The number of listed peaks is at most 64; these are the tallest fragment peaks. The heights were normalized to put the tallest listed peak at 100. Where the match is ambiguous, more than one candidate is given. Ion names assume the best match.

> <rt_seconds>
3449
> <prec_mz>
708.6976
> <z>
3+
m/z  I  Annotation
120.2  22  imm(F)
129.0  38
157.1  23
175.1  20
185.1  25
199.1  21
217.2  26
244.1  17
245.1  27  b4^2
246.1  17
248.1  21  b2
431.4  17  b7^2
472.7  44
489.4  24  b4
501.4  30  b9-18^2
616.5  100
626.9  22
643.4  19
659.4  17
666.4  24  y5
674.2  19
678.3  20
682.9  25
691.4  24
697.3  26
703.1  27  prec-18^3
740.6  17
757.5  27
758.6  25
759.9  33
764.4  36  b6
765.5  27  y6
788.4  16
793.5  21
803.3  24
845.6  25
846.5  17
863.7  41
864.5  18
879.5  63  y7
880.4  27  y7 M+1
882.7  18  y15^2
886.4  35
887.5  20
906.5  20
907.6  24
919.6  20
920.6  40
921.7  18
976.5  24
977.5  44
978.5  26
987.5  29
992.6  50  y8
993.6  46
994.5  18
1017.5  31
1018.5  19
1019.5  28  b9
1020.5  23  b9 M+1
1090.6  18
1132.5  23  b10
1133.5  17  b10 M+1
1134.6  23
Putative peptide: [Carbamyl]-GFLKDC[Carbamidomethyl]PTGILNVDEFKK
Chance of being right: 0.80
Other contenders: none of these, 0.20
Observed mass: 2123.071 Da

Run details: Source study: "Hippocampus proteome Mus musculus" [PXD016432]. The sample is from Mus musculus. Protease for the digest: trypsin. Acquisition details: instrument Orbitrap Fusion ETD, fragmentation HCD. Fragments were measured at unit resolution, so match them within 0.5 m/z.